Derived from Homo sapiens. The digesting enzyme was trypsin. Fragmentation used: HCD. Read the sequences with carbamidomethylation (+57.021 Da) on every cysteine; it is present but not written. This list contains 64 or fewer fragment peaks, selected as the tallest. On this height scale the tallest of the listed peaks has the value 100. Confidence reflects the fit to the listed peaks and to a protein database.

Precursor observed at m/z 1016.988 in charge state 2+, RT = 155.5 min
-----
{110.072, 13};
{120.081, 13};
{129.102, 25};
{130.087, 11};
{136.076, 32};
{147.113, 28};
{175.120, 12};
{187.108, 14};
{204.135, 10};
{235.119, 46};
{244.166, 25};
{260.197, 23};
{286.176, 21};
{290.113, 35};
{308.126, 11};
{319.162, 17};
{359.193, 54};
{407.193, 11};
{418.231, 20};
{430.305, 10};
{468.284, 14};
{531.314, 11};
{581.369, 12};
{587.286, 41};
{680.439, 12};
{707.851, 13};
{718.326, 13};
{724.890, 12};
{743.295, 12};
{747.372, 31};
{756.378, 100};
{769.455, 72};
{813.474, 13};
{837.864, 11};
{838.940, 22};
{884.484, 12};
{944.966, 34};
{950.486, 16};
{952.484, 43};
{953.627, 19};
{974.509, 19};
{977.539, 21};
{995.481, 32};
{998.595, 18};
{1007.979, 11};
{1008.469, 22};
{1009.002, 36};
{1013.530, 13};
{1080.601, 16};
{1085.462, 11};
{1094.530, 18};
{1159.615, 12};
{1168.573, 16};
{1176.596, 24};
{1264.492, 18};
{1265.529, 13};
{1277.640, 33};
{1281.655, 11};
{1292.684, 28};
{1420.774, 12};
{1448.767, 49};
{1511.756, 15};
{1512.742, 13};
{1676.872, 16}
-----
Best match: [+43.0058]-TYVDPHTYEDPNQAVLK 99%
Formula: C90H133N23O31
Calculated monoisotopic mass: 2031.9538 Da
Explained intensity: 47%
Bond coverage: 14 of 16
Observed mass: 2031.961 Da
Order not fixed by the main ion series: P11-Q13
Peak annotations: 147.11 y1, 260.20 y2, 430.31 y4, 769.46 y7, 884.48 y8, 1013.53 y9, 1176.60 y10, 1277.64 y11, 707.85 y12++, 1511.76 y13, 756.38 y13++, 944.97 y16++, 308.13 b2, 407.19 b3, 1264.49 b10, 837.86 b14++, 129.10 y1-H2O, 130.09 y1-NH3, 747.37 y13-H2O++, 290.11 b2-H2O, 1007.98 precursor-H2O++, 1008.47 precursor-NH3++, 235.12 internal PH, 743.30 internal PHTYED, 110.07 Imm-H, 136.08 Imm-Y